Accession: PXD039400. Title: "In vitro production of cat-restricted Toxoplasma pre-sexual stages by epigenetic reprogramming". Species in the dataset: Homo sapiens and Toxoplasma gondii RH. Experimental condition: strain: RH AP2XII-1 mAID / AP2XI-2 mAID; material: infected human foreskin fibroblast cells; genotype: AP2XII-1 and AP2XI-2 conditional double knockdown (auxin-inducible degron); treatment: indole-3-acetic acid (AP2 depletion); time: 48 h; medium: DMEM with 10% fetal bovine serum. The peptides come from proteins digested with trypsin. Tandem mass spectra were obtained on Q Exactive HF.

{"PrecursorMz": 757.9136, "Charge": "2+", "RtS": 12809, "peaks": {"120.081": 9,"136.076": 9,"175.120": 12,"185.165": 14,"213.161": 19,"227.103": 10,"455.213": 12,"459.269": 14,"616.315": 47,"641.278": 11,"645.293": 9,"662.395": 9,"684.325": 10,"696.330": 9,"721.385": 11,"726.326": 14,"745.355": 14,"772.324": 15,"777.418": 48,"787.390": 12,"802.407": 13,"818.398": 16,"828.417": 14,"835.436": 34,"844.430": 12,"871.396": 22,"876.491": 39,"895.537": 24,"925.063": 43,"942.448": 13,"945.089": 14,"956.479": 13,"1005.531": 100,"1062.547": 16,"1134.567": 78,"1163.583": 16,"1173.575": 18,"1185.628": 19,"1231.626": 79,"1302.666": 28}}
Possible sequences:
1) VLAPEEVS[+27.9949]AMVLTK - high
Molecular formula: C67H115N15O22S | Calculated monoisotopic mass: 1513.8062 Da | Mass error: +4.3 ppm | Cleavages seen: 7 of 13 | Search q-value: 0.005 | Source protein: Chaperonin protein BiP (BN1205_095730, A0A0F7V8D8) | Position in protein: 148-161 | Organism: Toxoplasma gondii
Explained peaks:
m/z 1005.531: y9
m/z 1231.626: y11
m/z 1134.567: y10
m/z 777.418: y7
m/z 616.315: y11^2
m/z 876.491: y8
m/z 1302.666: y12
m/z 213.161: b2
m/z 185.165: a2
m/z 455.213: int(PEEV)
m/z 641.278: int(PEEVS[+27.9949]A)
m/z 227.103: int(PE)
m/z 662.395: y6